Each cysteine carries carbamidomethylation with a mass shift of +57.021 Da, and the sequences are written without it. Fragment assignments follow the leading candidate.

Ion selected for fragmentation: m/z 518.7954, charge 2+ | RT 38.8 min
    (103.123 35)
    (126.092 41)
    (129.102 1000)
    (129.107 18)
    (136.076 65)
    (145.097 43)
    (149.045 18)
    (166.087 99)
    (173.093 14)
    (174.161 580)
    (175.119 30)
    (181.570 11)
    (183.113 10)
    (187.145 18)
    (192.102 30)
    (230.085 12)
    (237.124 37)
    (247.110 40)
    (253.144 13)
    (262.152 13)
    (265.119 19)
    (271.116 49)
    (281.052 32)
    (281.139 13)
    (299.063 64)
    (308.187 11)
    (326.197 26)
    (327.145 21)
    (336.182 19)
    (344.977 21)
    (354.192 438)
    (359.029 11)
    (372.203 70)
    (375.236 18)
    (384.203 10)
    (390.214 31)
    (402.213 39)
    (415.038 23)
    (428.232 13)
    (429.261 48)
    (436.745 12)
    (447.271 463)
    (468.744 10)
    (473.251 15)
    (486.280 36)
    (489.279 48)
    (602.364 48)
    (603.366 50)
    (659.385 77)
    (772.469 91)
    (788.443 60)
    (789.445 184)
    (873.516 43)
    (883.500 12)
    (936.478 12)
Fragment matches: 126.092 is imm(K(ac)-NH3); 136.076 is imm(Y); 175.119 is y1; 237.124 is a2; 247.110 is b2-H2O; 262.152 is y2; 265.119 is b2; 375.236 is y3; 489.279 is y4; 659.385 is y5; 772.469 is y6; 873.516 is y7
Potential peptides:
* YTLK[+42.0106]NLSR: 90%
Mods: acetylation on K4 | Error: +4.8 ppm | Intensity explained: 12% | Backbone bonds with an ion: 7 of 7 | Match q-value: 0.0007 | Organism: Saccharomyces cerevisiae | Stretches of unproven order: none

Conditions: Taxon: Saccharomyces cerevisiae. The sample: material: cells; medium: medium lacking leucine and uracil. Digestion of the proteins employed trypsin. Spectra from Orbitrap Eclipse, fragmentation method HCD.